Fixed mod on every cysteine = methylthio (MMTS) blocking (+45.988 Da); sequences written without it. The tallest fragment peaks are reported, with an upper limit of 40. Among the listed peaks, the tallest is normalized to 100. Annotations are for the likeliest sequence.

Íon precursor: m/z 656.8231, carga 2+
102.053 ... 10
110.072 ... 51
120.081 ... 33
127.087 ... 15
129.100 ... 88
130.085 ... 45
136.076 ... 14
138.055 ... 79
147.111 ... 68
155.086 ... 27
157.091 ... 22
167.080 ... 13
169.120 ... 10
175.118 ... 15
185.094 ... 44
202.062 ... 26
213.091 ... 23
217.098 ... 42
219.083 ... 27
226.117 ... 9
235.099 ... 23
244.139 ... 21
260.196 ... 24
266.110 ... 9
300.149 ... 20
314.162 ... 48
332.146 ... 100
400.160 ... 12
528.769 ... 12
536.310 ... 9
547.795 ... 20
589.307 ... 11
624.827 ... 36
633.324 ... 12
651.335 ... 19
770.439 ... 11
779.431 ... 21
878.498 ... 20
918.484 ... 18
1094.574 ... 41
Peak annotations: 147.111: y1+, 260.196: y2+, 536.310: y4+, 651.335: y5+, 779.431: y6+, 878.498: y7+, 1094.574: y9+, 547.795: y9++, 219.083: b2+, 130.085: y1-NH3+, 633.324: y5-H2O+, 624.827: precursor-CH4SO++, 120.081: F immonium
First choice: AM(ox)SEVKDEFLK
How sure: 0.99
PTMs: oxidation on M2; Error: -4.9 ppm; Backbone bonds with an ion: 7 of 10; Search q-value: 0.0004

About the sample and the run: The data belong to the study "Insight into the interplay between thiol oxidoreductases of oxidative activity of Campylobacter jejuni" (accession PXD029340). The sample originates from Campylobacter jejuni subsp. jejuni 81116. Sample conditions: strain: 81116; genome: CP000814; material: cells; extract: periplasmic proteins (osmotic shock, TCA precipitation); medium: BHI with 5% fetal bovine serum; time: 16-18 h; setting: microaerobic, 37 °C. The digestion used trypsin. The mass spectrometer was Q Exactive.